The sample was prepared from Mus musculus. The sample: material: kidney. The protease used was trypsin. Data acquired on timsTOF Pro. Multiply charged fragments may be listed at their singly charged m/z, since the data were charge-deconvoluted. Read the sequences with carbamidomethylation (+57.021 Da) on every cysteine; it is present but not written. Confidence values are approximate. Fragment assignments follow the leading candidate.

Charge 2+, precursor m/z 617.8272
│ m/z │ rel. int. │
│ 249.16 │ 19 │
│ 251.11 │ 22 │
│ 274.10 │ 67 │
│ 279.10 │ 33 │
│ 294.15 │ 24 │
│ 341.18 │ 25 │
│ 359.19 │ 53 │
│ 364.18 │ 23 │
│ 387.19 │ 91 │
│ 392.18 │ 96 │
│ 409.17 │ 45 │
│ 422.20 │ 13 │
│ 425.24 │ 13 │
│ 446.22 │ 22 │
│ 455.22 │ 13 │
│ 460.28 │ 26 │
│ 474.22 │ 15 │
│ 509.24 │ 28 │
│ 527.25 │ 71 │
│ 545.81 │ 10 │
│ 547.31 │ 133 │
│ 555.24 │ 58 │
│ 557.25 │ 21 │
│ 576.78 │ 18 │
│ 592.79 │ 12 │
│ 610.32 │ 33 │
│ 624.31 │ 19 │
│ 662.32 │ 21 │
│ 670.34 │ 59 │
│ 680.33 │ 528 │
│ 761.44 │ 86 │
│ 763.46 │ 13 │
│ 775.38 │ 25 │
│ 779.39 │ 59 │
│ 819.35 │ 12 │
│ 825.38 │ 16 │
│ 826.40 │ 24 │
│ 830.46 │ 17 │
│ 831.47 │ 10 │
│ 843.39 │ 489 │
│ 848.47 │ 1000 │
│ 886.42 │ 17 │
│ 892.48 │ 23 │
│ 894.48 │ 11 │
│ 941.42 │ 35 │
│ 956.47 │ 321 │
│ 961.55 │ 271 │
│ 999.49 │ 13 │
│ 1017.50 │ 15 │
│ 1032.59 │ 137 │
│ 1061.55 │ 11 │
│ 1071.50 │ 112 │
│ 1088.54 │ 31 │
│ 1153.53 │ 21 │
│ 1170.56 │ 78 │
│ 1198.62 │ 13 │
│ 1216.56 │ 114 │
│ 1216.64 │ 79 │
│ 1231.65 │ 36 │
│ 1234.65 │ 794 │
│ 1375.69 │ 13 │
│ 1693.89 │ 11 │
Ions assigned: 460.28 (y4); 547.31 (y5); 761.44 (y6); 848.47 (y7); 961.55 (y8); 1032.59 (y9); 274.10 (b3); 387.19 (b4); 474.22 (b5); 775.38 (b7); 1017.50 (b9); 1088.54 (b10); 830.46 (y7-H2O); 670.34 (b6-H2O); 886.42 (b8-H2O); 999.49 (b9-H2O); 359.19 (a4); 446.22 (a5); 1234.65 (precursor)
Peptide: SDAISK(hib)SELAK
Assignment confidence: 0.90
Mods: hydroxyisobutyrylation on K6; Chemical formula: C52H91N13O21; Precursor mass error: -4.4 ppm; Share of listed intensity explained: 52%; Bonds covered: 8 of 10; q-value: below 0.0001; Species: Mus musculus; Order not fixed by the main ion series: S1-D2, E8-L9